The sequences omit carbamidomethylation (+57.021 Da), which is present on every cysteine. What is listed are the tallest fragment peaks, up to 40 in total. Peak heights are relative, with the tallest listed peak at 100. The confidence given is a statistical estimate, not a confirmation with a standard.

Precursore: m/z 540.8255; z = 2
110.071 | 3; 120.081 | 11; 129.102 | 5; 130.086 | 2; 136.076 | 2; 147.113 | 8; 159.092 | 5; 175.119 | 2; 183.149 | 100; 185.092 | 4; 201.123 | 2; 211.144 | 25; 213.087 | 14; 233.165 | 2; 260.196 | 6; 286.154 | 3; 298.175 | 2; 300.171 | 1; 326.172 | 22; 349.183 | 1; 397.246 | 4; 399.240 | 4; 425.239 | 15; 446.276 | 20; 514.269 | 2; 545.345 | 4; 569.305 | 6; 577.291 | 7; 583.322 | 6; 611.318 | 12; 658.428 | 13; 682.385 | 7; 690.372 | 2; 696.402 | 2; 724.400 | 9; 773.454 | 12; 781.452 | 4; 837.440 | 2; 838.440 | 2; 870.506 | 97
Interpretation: PLPDIVWLK
Assignment confidence: 99%
Formula: C54H85N11O12
Mass error: -1.4 ppm
Intensity explained: 85%
Backbone bonds with an ion: 7 of 8
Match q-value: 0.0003
Precursor neutral mass: 1079.636 Da
Peak assignments: y1-H2O at 129.102 | y1-NH3 at 130.086 | y1 at 147.113 | immonium W at 159.092 | a2 at 183.149 | internal-PD-CO at 185.092 | b2 at 211.144 | internal-PD at 213.087 | y2 at 260.196 | internal-VW at 286.154 | internal-WL at 300.171 | internal-LPD at 326.172 | internal-IVW at 399.240 | internal-PDIV at 425.239 | y3 at 446.276 | internal-DIVW at 514.269 | y4 at 545.345 | internal-PDIVW at 611.318 | y5 at 658.428 | internal-PDIVWL at 724.400 | y6 at 773.454 | y7 at 870.506

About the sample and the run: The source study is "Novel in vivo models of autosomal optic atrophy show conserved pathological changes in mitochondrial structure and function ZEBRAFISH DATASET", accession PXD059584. The sample analysed here came from Danio rerio. Conditions of this sample: material: larval heads. enzyme=trypsin. Which instrument? Q Exactive. Processing: isotope clusters collapsed and converted to charge 1; other peaks left as measured.